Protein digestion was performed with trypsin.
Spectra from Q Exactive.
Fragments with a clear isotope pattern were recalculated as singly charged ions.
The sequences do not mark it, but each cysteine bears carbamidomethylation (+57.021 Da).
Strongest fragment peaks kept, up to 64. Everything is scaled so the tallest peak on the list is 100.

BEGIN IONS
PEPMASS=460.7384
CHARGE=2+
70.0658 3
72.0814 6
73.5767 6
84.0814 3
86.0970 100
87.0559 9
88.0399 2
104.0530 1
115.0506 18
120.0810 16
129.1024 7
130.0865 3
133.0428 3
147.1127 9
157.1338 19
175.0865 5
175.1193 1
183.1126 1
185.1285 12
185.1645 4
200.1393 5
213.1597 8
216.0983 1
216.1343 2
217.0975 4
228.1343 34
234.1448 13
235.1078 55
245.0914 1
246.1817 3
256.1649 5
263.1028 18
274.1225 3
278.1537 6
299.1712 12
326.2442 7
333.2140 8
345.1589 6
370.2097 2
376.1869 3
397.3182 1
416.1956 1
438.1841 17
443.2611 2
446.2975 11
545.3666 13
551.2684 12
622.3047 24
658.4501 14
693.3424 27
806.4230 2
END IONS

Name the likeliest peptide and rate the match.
{"(carb)-ALAAICMK": "fairly confident, 90%"}

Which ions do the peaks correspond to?
Imm-K-NH3: 84.08
Imm-L/I: 86.10
a1: 87.06
Imm-M: 104.05
b1: 115.05
y1-H2O: 129.10
y1-NH3: 130.09
Imm-C(cam): 133.04
y1: 147.11
internal LA-CO: 157.13
internal LA: 185.13
a2: 200.14
b2: 228.13
internal LAA: 256.16
internal IC: 274.12
y2: 278.15
b3: 299.17
internal AIC: 345.16
b4: 370.21
internal AAIC: 416.20
y3: 438.18
y4: 551.27
y5: 622.30
y6: 693.34
y7: 806.42